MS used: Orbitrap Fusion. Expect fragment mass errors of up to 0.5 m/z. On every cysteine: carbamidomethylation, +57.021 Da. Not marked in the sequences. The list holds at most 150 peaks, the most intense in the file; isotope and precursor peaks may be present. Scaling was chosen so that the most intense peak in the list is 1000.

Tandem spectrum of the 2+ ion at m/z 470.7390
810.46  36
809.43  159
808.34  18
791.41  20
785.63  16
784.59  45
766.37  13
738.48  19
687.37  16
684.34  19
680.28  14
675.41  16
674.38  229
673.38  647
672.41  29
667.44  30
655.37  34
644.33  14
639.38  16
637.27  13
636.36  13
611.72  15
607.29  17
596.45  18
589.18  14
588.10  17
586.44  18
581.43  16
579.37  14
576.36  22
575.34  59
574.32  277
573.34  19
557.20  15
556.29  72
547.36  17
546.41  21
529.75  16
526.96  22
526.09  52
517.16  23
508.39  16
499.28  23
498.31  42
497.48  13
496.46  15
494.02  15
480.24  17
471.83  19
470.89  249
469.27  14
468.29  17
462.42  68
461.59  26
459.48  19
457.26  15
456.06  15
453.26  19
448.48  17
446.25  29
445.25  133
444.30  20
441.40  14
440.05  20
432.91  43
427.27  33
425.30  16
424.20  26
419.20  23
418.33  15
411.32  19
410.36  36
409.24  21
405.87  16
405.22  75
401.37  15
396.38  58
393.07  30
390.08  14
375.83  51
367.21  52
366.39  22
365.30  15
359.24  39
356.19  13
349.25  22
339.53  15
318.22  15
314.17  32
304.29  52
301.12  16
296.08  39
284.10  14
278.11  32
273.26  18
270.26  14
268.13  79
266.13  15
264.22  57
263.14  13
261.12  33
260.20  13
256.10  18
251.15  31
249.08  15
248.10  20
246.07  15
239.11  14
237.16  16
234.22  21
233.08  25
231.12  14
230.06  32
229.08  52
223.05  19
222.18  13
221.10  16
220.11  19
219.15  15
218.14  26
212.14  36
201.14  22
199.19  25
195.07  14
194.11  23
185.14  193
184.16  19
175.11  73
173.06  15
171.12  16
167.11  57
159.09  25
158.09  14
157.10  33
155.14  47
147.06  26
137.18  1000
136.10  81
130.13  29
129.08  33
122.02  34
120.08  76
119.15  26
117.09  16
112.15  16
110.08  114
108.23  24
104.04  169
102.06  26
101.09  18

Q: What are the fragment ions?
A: [(185.14, "y1 +R[+10.0083]"), (314.17, "y2 +E"), (445.25, "y3 +M"), (574.32, "y4 +E"), (673.38, "y5 +V"), (809.43, "y6 +K[+8.0142]"), (268.13, "b2 +MK[+8.0142]"), (367.21, "b3 +V"), (167.11, "y1-H2O"), (556.29, "y4-H2O"), (655.37, "y5-H2O"), (791.41, "y6-H2O"), (251.15, "b2-NH3"), (349.25, "b3-H2O"), (446.25, "y3 isotope"), (557.20, "y4-H2O isotope"), (575.34, "y4 isotope"), (674.38, "y5 isotope"), (810.46, "y6 isotope")]

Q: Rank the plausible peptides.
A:
* MK[+8.0142]VEMER[+10.0083] [0.99]

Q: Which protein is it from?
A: Hexokinase-2 (HK2, P52789), residues 491 to 497.

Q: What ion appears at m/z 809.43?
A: The ion at m/z 809.43 is y6, corresponding to the last 6 residues (KVEMER), charge 1+.